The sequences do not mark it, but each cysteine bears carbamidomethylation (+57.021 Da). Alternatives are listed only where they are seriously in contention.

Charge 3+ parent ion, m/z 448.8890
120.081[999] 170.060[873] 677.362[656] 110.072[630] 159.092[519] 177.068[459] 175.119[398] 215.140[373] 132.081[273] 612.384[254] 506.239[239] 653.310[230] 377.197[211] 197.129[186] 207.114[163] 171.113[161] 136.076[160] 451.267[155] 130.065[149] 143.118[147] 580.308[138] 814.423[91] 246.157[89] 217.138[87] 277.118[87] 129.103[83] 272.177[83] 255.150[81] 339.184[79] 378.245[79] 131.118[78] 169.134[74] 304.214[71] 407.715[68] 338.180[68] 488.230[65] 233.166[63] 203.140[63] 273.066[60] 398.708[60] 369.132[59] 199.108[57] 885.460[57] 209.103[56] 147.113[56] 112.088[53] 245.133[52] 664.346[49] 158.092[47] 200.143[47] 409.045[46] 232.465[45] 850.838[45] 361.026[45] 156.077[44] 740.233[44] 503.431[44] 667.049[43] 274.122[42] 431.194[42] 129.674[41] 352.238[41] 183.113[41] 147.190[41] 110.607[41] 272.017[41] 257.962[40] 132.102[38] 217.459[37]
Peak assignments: 110.072 imm. H, 112.088 imm. R-17, 136.076 imm. Y, 158.092 y_1-17, 159.092 imm. W, 175.119 y_1, 272.177 a_2, 338.180 y_2, 339.184 y_5(2+), 369.132 CAH internal, 398.708 y_6-18(2+), 407.715 y_6(2+), 451.267 y_3, 580.308 y_4, 677.362 y_5, 814.423 y_6, 885.460 y_7
Best match: WLCAHPELYR, probability 99%
Mods: only the fixed ones
Cleavages seen: 7 of 9
Source protein: Paladin (PALD1, Q9ULE6)
Observed mass: 1343.645 Da
Order taken from the database: W1-C3

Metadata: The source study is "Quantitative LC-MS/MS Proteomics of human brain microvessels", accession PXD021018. The sample is from Homo sapiens. The sample: material: brain microvessels; extract: tryptic peptides (FASP). Enzyme: trypsin. MS2 spectra: HCD, acquired on Q Exactive HF.